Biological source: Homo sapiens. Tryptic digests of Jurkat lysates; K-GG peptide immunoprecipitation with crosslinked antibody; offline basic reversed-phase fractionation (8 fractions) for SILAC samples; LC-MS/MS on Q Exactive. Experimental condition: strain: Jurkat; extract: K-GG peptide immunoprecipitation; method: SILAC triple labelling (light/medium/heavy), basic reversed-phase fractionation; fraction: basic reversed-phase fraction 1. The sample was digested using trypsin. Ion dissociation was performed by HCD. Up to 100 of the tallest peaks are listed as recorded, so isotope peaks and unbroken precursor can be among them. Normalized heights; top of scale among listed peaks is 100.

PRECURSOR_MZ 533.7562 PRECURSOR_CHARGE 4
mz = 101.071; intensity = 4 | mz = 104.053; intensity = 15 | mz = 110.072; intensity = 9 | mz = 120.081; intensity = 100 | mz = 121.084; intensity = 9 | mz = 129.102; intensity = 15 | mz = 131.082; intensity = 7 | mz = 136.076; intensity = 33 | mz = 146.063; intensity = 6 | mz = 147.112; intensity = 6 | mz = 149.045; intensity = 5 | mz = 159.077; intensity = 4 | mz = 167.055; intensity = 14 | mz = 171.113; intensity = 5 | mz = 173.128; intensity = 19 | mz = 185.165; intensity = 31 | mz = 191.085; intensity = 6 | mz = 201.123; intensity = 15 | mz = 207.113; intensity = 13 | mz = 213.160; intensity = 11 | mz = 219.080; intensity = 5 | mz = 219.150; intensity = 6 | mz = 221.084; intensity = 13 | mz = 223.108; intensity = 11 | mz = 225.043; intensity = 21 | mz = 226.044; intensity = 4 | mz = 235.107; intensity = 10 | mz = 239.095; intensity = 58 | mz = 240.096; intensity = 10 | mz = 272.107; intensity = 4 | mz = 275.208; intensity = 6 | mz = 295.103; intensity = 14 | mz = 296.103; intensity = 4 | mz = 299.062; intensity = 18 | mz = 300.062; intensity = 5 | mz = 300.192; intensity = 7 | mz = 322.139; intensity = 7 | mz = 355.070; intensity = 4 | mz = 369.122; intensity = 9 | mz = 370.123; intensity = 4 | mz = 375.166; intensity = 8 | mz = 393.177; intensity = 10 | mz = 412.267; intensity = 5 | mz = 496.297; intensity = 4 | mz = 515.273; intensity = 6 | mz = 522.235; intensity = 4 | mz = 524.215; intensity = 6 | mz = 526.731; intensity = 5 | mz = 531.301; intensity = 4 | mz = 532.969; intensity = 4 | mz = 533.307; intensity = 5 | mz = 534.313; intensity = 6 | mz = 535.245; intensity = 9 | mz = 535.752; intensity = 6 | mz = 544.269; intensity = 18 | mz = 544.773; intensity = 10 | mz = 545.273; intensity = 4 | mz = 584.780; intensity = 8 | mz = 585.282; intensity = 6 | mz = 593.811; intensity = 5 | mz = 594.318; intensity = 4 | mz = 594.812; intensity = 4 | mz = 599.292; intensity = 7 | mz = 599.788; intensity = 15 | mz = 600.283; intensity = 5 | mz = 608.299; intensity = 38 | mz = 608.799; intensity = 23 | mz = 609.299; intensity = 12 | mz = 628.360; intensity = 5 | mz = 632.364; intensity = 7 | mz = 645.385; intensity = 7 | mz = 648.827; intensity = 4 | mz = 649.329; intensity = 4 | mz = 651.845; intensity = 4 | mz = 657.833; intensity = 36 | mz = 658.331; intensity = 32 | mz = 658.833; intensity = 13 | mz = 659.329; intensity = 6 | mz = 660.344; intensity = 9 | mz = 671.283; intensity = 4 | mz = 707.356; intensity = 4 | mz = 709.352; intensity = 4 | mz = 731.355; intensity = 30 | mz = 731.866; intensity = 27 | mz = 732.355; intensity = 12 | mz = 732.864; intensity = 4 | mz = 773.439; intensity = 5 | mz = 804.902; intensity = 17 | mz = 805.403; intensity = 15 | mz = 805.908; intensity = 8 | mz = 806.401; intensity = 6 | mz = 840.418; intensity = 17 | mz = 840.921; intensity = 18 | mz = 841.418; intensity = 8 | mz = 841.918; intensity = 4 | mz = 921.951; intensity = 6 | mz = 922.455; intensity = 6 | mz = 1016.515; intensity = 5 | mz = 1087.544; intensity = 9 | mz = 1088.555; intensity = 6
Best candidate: MSAYAFFVQTC[Carbamidomethyl]REEHKK
Reliability: 0.99
Chemical formula: C94H142N26O27S2
Monoisotopic mass: 2130.9979 Da
Precursor mass error: -1.0 ppm
Explained intensity: 53%
Bonds covered: 11 of 16
Source protein: High mobility group protein B3 (HMGB3, O15347)
Residues: 13-29
Taxon: Homo sapiens
Neutral mass: 2130.996 Da
Residues the ladder does not order: M1-S2, T10-E14
Peak identities: y1 147.11, y2 275.21, y3 412.27, y8^2 544.27, y9^2 608.30, y10^2 657.83, y12^2 804.90, y13^2 840.42, y14^2 921.95, b2 219.08, b5 524.22, b6 671.28, y1-18 129.10, y9-18^2 599.29, y9-17^2 599.79, y10-18^2 648.83, b3-18 272.11, a2 191.09, int. SA-28 131.08, int. SA 159.08, int. AY-28 207.11, int. AY 235.11, int. SAY 322.14, int. SAYA 393.18, immonium Q 101.07, immonium M 104.05, immonium H 110.07, immonium F 120.08, immonium Y 136.08, immonium F 13C 121.08, y8^2 13C 544.77, y8^2 13C2 545.27, y9^2 13C 608.80, y9^2 13C2 609.30, y10-18^2 13C 649.33, y10^2 13C 658.33, y10^2 13C2 658.83, y10^2 13C3 659.33, y12^2 13C 805.40, y12^2 13C2 805.91, y13^2 13C 840.92, y13^2 13C2 841.42, y13^2 13C3 841.92, y14^2 13C 922.46